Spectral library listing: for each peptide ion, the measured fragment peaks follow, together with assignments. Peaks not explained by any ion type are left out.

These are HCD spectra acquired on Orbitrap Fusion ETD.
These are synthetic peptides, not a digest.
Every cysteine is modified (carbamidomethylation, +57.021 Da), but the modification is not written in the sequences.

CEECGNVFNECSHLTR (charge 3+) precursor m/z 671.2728
110.071 20 immonium H
120.081 56 immonium F
133.043 39 a1+
175.119 24 y1+
262.086 84 a2+
272.069 22 b2-H2O+
276.166 30 y2+
290.080 85 b2+
332.100 18 internal-CGN
389.249 31 y3+
419.123 45 b3+
508.731 27 y8++
526.310 27 y4+
582.266 58 y9++
613.343 38 y5+
631.799 25 y10++
665.267 23 precursor-H2O+++
708.822 17 y12-NH3++
717.331 38 y12++
750.215 24 b6+
773.370 62 y6+
788.836 22 y13-NH3++
797.347 45 y13++
849.284 16 b7+
852.860 24 y14-H2O++
861.871 38 y14++
902.414 54 y7+
1016.457 100 y8+
1163.525 86 y9+
Chance of being right: 99%